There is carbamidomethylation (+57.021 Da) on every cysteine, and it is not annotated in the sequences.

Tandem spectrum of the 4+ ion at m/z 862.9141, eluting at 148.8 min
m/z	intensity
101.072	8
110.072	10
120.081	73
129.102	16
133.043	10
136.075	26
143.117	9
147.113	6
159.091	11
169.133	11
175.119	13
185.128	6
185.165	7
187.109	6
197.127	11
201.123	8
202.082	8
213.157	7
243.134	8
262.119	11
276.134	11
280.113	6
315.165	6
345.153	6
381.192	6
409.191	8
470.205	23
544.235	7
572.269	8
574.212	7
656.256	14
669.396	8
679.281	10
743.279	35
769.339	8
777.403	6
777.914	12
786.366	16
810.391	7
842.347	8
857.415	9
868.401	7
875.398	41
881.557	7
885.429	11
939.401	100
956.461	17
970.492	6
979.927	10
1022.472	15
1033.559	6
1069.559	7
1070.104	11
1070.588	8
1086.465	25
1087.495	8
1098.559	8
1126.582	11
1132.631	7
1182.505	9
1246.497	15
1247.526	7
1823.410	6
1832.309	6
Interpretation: VDSNQELVALGLSNLIGGFFQCFPVSCSM(ox)SR
Est. probability: 90%
PTMs: oxidation on M29
Chemical formula: C149H234N40O48S3
Error: +0.3 ppm
Bond coverage: 14 of 30
From protein: Solute carrier family 26 member 6 (Slc26a6, Q8CIW6)
Organism: Mus musculus
Observed mass: 3447.627 Da
Residues the ladder does not order: V1-Q5, E6-L7, L12-Q21, C27-S28, M29-S30
Peak identities:
* 175.12 = y1
* 409.19 = y3
* 656.26 = y5
* 743.28 = y6
* 842.35 = y7
* 939.40 = y8
* 470.21 = y8^2
* 1086.47 = y9
* 1246.50 = y10
* 544.24 = b5
* 786.37 = b7
* 885.43 = b8
* 956.46 = b9
* 1069.56 = b10
* 1126.58 = b11
* 875.40 = y8-CH4SO
* 1022.47 = y9-CH4SO
* 1182.51 = y10-CH4SO
* 679.28 = y11-NH3^2
* 769.34 = b7-NH3
* 868.40 = b8-NH3
* 187.11 = a2
* 169.13 = internal-PV-CO
* 185.13 = internal-AL
* 197.13 = internal-PV
* 201.12 = internal-LS
* 202.08 = internal-SN
* 243.13 = internal-EL
* 262.12 = internal-GGF
* 276.13 = internal-FQ
* 315.17 = internal-LSN
* 101.07 = Q immonium
* 120.08 = F immonium
* 133.04 = C(cam) immonium

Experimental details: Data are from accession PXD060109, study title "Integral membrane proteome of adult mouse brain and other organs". Organism: Mus musculus. Sample details: genotype: wild type; material: intestine; extract: integral membrane fraction (carbonate-extracted); time: adult. Enzyme used for proteolysis: trypsin.